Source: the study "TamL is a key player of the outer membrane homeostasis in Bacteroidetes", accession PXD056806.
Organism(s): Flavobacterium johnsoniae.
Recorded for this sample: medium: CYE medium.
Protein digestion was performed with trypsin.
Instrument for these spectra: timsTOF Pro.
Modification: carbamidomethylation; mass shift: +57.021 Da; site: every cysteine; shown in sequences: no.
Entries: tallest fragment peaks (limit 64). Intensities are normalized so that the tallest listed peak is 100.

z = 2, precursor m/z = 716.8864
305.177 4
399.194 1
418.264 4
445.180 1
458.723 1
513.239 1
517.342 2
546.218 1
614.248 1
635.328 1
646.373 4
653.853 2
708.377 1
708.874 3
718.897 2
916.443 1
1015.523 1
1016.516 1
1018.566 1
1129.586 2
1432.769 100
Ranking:
  KTGESGNIEVISAK - 90%
Monoisotopic mass: 1431.7569 Da
Mass error: +0.9 ppm
Share of listed intensity explained: 90%
Observed mass: 1431.758 Da
Cleavage: one end was not made by the enzyme
Peak assignments:
305.177 y3+
418.264 y4+
517.342 y5+
646.373 y6+
916.443 b9+
458.723 b9++
1015.523 b10+
1129.586 y11-NH3+
399.194 b4-NH3+
635.328 b13-NH3++
708.377 precursor-NH3++
1432.769 precursor+